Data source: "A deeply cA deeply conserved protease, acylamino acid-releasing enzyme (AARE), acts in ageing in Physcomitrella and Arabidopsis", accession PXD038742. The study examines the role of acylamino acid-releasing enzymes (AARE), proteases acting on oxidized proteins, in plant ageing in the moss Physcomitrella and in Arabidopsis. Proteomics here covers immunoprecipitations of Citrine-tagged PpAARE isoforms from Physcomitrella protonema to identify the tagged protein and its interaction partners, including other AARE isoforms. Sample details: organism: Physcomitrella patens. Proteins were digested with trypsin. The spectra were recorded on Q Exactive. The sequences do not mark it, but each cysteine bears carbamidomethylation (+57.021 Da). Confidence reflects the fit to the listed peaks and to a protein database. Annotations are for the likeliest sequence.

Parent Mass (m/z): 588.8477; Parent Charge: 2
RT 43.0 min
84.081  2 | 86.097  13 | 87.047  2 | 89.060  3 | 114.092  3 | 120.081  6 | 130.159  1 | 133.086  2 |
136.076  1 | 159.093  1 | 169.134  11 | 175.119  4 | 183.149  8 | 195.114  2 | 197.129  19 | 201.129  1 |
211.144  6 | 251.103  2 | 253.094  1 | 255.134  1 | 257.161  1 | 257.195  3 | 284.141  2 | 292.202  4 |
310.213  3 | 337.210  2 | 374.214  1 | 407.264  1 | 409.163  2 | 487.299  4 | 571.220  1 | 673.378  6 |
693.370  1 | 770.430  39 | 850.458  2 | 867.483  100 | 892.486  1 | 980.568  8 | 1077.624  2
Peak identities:
y1	175.119
y3	374.214
y4	487.299
y5	673.378
y6	770.430
y7	867.483
y8	980.568
y9	1077.624
b2	197.129
b3	310.213
b4	407.264
y7-NH3	850.458
b3-H2O	292.202
a2	169.134
int PL-CO	183.149
int PP	195.114
int PL	211.144
int PW	284.141
int PPWLQA	693.370
Imm-L/I	86.097
Imm-W	159.093
Proposed sequence: VPLPPWLQAR 0.99
Molecular formula: C57H89N15O12; Error: -0.6 ppm; Matched intensity: 86%; Bond coverage: 8 of 9; Protein: Large ribosomal subunit protein bL17c (LOC112293151, A0A2K1J7I0)